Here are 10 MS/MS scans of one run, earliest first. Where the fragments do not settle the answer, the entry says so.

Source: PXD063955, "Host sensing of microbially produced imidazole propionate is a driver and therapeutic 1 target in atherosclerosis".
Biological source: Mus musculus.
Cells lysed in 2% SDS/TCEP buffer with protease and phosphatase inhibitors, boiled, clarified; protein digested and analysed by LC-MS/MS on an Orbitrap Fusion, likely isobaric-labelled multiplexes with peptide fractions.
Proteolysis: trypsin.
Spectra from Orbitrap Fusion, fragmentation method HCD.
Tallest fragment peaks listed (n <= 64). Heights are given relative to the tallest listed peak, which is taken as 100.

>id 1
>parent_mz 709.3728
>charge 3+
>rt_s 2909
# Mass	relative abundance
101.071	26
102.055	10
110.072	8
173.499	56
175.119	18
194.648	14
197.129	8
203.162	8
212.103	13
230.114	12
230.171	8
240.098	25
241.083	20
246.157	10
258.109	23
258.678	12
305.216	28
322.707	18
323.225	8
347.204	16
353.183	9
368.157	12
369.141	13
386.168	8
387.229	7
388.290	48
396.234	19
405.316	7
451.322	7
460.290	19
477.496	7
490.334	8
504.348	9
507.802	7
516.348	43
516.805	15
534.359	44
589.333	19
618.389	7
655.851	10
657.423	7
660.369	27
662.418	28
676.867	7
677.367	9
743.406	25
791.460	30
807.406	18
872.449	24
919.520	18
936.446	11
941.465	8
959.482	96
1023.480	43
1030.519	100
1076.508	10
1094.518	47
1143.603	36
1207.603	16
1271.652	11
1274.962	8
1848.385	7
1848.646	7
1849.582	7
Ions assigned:
mz,ion
175.119,y(1) +R
246.157,y(2) +A
347.204,y(3) +T
460.290,y(4) +L
589.333,y(5) +E
660.369,y(6) +A
807.406,y(7) +M[+15.9949]
936.446,y(8) +E
1023.480,y(9) +S
1094.518,y(10) +A
1207.603,y(11) +L
534.359,b(2) +K[+304.2071]T
662.418,b(3) +Q
791.460,b(4) +E
396.234,b(4)^2
919.520,b(5) +Q
516.805,b(6)^2 +L
743.406,y(7)-CH4SO
872.449,y(8)-CH4SO
959.482,y(9)-CH4SO
1030.519,y(10)-CH4SO
1076.508,y(10)-H2O
1143.603,y(11)-CH4SO
516.348,b(2)-H2O
258.678,b(2)-H2O^2
322.707,b(3)-H2O^2
387.229,b(4)-H2O^2
507.802,b(6)-H2O^2
405.316,a(1)
368.157,internal-QEQ-H2O
386.168,internal-QEQ
101.071,Q immonium
102.055,E immonium
305.216,whole tag
Ranked matches:
#1 K[+304.2071]TQEQLASEM[+15.9949]AELTAR (high)
Mass error: -2.1 ppm
Intensity explained: 69%
Order taken from the database: K1-T2

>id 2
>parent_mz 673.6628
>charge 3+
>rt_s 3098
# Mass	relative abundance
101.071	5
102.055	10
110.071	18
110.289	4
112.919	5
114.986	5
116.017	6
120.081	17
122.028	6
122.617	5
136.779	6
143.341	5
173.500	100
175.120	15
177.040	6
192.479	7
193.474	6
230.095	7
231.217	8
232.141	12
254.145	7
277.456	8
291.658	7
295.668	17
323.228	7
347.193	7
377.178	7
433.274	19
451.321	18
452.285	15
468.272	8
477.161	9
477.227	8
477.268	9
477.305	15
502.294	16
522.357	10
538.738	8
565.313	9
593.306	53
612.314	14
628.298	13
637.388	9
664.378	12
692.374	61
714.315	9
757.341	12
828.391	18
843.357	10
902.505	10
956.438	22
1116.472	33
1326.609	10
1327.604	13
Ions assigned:
mz,ion
175.120,y(1) +R
232.141,y(2) +G
468.272,y(4) +VH
628.298,y(5) +C[+57.0215]
757.341,y(6) +E
956.438,y(8) +AQ
1116.472,y(9) +C[+57.0215]
1326.609,y(11) +PL
433.274,b(2) +[+304.2071]-GA
593.306,b(3) +C[+57.0215]
692.374,b(4) +V
902.505,b(6) +PL
565.313,a(3)
664.378,a(4)
101.071,Q immonium
102.055,E immonium
110.071,H immonium
1327.604,y(11) 13C
Ranked matches:
#1 [+304.2071]-GAC[+57.0215]VPLC[+57.0215]AQEC[+57.0215]VHGR isolated at M+1 (high)
Intensity explained: 44%
Order taken from the database: G1-A2, P5-L6, A8-Q9, V12-H13

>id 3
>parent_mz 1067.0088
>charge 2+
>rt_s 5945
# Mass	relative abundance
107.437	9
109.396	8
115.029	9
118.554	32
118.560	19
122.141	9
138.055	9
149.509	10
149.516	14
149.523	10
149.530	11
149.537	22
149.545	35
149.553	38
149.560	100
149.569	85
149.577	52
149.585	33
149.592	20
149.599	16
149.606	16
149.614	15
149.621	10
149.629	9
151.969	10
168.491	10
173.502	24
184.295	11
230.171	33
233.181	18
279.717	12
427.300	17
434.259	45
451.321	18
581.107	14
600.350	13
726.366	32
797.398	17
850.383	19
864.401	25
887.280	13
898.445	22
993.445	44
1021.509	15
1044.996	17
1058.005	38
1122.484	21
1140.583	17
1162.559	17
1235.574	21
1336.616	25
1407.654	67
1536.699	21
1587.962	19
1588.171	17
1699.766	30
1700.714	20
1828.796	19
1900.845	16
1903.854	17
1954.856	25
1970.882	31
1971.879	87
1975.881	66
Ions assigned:
mz,ion
451.321,y(1) +K[+304.2071]
993.445,y(5)
1122.484,y(6) +E
1235.574,y(7) +L
1336.616,y(8) +T
1407.654,y(9) +A
1536.699,y(10) +E
1699.766,y(11) +Y
850.383,y(11)^2
434.259,b(1) +[+304.2071]-E
726.366,b(3) +YE
797.398,b(4) +A
898.445,b(5) +T
1140.583,b(7) +LE
1058.005,precursor-H2O^2
Ranked matches:
#1 [+304.2071]-EYEATLEEC[+57.0215]C[+57.0215]AK[+304.2071] plus a sodium ion in place of a proton (+21.982 Da), site not determined (fairly high)

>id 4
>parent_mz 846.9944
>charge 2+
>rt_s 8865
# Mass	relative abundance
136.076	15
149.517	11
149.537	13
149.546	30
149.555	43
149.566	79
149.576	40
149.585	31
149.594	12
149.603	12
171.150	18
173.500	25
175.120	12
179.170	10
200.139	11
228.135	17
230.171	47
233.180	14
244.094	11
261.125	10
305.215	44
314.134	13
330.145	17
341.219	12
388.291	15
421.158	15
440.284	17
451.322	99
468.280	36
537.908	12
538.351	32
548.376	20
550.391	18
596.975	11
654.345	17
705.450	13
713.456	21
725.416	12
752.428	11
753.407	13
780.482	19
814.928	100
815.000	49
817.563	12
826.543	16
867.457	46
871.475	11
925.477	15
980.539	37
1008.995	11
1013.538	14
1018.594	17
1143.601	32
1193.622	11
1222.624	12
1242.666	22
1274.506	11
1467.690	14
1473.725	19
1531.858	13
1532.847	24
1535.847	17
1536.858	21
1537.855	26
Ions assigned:
mz,ion
451.322,y(1) +K[+304.2071]
550.391,y(2) +V
713.456,y(3) +Y
826.543,y(4) +L
468.280,b(1) +[+304.2071]-Y
654.345,b(3) +Q[+0.9840]G
753.407,b(4) +V
867.457,b(5) +N
980.539,b(6) +L
1143.601,b(7) +Y
1242.666,b(8) +V
440.284,a(1)
725.416,a(4)
136.076,Y immonium
305.215,whole tag
Ranked matches:
#1 [+304.2071]-YQ[+0.9840]GVNLYVK[+304.2071] (fairly high)
#2 [+304.2071]-YQGVN[+0.9840]LYVK[+304.2071] (very low)
The site of the modification is ambiguous.
Mass error: -0.1 ppm
Intensity explained: 30%
Order taken from the database: Q2-G3

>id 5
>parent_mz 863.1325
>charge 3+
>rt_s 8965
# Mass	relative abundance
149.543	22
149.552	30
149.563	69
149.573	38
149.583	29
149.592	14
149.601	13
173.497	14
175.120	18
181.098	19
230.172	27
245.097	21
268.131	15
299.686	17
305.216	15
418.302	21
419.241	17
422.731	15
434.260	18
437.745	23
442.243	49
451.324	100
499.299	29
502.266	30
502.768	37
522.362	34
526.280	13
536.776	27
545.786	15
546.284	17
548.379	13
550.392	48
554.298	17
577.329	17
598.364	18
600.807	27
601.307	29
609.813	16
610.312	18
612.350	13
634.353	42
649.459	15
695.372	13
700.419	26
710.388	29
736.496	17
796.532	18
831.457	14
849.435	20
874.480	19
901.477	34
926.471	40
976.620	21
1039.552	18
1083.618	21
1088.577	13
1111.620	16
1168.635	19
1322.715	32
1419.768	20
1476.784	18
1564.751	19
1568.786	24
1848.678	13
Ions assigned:
mz,ion
175.120,y(1) +R
442.243,y(4) +P[+15.9949]GP
612.350,y(6) +GI
926.471,y(9) +GEQ
1039.552,y(10) +I
1322.715,y(13) +P[+15.9949]GL
1419.768,y(14) +P
710.388,y(14)^2
1476.784,y(15) +G
577.329,b(3) +[+304.2071]-GSQ
634.353,b(4) +G
901.477,b(7) +PP[+15.9949]G
1111.620,b(9) +PI
1168.635,b(10) +G
1083.618,a(9)
268.131,internal-GPP[+15.9949]
305.216,whole tag
Ranked matches:
#1 [+304.2071]-GSQGPP[+15.9949]GPIGPP[+15.9949]GLIGEQGIP[+15.9949]GPR (very low)

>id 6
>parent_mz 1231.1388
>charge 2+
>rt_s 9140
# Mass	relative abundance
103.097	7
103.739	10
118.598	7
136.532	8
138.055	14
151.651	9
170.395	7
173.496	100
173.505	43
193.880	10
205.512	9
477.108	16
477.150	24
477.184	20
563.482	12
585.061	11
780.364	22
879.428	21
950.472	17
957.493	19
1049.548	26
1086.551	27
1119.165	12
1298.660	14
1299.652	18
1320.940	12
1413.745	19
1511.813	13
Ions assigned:
mz,ion
957.493,y(10)
1299.652,y(14)
1511.813,y(16) +VI
780.364,b(4)
879.428,b(5) +V
950.472,b(6) +A
1049.548,b(7) +V
Ranked matches:
#1 [+304.2071]-SNC[+57.0215]NVAVIN[+0.9840]VGAPAAGMNAAVR (very low)
#2 [+304.2071]-SNC[+57.0215]NVAVINVGAPAAGMNAAVR isolated at M+1 (very low)
#3 [+304.2071]-SNC[+57.0215]NVAVINVGAPAAGMN[+0.9840]AAVR (very low)

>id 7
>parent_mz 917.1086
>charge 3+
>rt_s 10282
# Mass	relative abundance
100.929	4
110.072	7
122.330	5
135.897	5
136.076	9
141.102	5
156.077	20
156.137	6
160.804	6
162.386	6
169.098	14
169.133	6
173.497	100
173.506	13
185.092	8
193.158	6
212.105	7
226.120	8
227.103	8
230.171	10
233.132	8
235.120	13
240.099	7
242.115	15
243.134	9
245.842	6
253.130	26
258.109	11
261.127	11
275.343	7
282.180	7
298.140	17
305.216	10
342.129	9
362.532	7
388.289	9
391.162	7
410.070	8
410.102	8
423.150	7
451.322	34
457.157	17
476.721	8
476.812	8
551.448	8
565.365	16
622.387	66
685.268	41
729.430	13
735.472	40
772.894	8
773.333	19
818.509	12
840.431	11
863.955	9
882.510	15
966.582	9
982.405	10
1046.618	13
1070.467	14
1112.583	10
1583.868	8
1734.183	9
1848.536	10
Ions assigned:
mz,ion
451.322,y(1) +K[+304.2071]
565.365,y(2) +N
622.387,y(3) +G
735.472,y(4) +L
882.510,y(5) +M[+15.9949]
840.431,y(12)^2
243.134,b(2) +IE
773.333,b(7)
1070.467,b(10) +PAE
818.509,y(5)-CH4SO
1046.618,y(7)-CH4SO
298.140,internal-EPA
342.129,internal-PED
457.157,internal-PEDD
685.268,internal-PEDDLD
305.216,whole tag
Ranked matches:
#1 IESDAQEPAEPEDDLDIM[+15.9949]LGNK[+304.2071] (fairly high)
Mass error: +2.5 ppm
Intensity explained: 40%
Order taken from the database: I1-E2, S3-E7, P8-E10, P11-I17

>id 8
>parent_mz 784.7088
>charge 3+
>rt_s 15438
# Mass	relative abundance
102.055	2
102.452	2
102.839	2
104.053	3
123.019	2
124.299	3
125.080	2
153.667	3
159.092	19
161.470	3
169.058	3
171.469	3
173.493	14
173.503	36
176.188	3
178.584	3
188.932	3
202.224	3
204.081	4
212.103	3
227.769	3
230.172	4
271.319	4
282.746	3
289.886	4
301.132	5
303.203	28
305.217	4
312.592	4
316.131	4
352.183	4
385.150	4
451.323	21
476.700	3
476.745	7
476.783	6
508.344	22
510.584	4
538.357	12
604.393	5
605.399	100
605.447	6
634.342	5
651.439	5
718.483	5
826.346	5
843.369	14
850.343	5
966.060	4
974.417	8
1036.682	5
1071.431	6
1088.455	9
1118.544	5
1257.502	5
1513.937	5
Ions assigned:
mz,ion
451.323,y(1) +K[+304.2071]
508.344,y(2) +G
605.399,y(3) +P
303.203,y(3)^2
718.483,y(4) +I
212.103,b(2) +NP
843.369,b(8)
974.417,b(9) +M
1088.455,b(10) +N
826.346,b(8)-NH3
1071.431,b(10)-NH3
1257.502,b(11)-NH3
301.132,internal-NW
316.131,internal-WE
102.055,E immonium
104.053,M immonium
159.092,W immonium
305.217,whole tag
Ranked matches:
#1 NPDGTMNLMNWEC[+57.0215]AIPGK[+304.2071] (fairly high)
Mass error: +0.5 ppm
Intensity explained: 57%
Order taken from the database: N1-P2, D3-L8, W11-A14

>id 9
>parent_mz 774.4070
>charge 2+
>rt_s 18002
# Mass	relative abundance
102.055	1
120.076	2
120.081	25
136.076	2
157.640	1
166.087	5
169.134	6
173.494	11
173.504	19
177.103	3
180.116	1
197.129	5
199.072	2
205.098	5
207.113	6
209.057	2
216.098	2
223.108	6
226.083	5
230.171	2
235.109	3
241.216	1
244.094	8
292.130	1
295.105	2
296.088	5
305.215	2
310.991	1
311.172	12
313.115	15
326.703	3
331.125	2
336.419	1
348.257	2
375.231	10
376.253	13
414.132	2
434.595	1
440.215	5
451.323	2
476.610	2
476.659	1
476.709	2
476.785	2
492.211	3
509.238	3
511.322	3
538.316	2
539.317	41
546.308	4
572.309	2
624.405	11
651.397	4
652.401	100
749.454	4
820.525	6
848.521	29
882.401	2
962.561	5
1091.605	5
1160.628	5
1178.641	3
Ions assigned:
mz,ion
166.087,y(1) +F
223.108,y(2) +G
376.253,b(1) +[+304.2071]-A
539.317,b(2) +Y
652.401,b(3) +L
749.454,b(4) +P
848.521,b(5) +V
962.561,b(6) +N
1091.605,b(7) +E
1178.641,b(8) +S
205.098,y(2)-H2O
1160.628,b(8)-H2O
348.257,a(1)
511.322,a(2)
624.405,a(3)
820.525,a(5)
169.134,internal-PV-CO
197.129,internal-PV
207.113,internal-SF-CO
216.098,internal-NE-CO
226.083,internal-NE-H2O
235.109,internal-SF
244.094,internal-NE
292.130,internal-SFG
311.172,internal-PVN
313.115,internal-NES-H2O
331.125,internal-NES
440.215,internal-PVNE
102.055,E immonium
120.081,F immonium
136.076,Y immonium
305.215,whole tag
Ranked matches:
#1 [+304.2071]-AYLPVNESFGF (high)
Mass error: +0.1 ppm
Intensity explained: 78%
Order taken from the database: none

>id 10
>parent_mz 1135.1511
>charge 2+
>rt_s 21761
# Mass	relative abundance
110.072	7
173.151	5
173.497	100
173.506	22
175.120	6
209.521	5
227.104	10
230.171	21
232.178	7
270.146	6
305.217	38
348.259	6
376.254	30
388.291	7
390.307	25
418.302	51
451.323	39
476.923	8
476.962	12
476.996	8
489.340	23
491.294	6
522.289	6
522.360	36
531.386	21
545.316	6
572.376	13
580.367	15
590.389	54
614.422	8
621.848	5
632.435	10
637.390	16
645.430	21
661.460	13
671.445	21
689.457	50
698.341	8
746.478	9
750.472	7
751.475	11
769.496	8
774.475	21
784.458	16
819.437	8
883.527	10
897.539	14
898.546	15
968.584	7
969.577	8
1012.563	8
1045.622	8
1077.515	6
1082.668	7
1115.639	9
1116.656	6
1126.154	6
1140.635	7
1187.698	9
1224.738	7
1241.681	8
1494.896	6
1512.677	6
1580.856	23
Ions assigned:
mz,ion
451.323,y(1) +K[+304.2071]
522.360,y(2) +A
637.390,y(3) +D
784.458,y(4) +F
883.527,y(5) +V
1012.563,y(6) +Q[+0.9840]
1140.635,y(7) +Q
1241.681,y(8) +T
1580.856,y(11) +PEL
376.254,b(1) +[+304.2071]-A
489.340,b(2) +L
590.389,b(3) +T
689.457,b(4) +V
572.376,b(3)-H2O
671.445,b(4)-H2O
897.539,b(6)-H2O
348.259,a(1)
661.460,a(4)
1126.154,precursor-H2O^2
698.341,internal-PELTQQ[+0.9840]
305.217,whole tag
898.546,b(6)-H2O 13C
Ranked matches:
#1 [+304.2071]-ALTVPELTQQ[+0.9840]VFDAK[+304.2071] (fairly high)
#2 [+304.2071]-ALTVPELTQ[+0.9840]QVFDAK[+304.2071] (very low)
The site of the modification is ambiguous.
Mass error: +0.6 ppm
Intensity explained: 45%
Order taken from the database: P5-L7